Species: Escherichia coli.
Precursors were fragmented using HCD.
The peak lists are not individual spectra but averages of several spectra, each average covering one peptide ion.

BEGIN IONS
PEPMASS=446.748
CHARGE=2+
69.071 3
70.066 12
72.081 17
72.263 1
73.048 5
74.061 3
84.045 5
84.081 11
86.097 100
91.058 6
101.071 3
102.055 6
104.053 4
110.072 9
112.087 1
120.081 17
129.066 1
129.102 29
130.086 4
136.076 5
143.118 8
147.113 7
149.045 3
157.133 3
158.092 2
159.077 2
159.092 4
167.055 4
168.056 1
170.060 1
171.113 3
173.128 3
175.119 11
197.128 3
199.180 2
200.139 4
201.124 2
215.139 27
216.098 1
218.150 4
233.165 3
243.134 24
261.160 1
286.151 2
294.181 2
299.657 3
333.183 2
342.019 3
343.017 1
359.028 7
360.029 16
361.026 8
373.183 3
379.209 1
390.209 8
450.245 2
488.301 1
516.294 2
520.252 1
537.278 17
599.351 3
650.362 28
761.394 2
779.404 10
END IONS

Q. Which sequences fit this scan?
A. IEIFSQR (99%)

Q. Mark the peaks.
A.
84.045: E-H2O immonium
86.097: L/I immonium
101.071: Q immonium
102.055: E immonium
112.087: R-NH3 immonium
120.081: F immonium
158.092: y1-NH3
175.119: y1
215.139: a2
216.098: int(SQ)
233.165: int(IF-CO)
243.134: b2
261.160: int(IF)
286.151: y2-NH3
373.183: y3-NH3
390.209: y3
520.252: y4-NH3
537.278: y4
650.362: y5
761.394: y6-H2O
779.404: y6

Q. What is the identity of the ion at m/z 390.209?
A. What appears at m/z 390.209 is y3, namely the last 3 residues (SQR), charge 1+.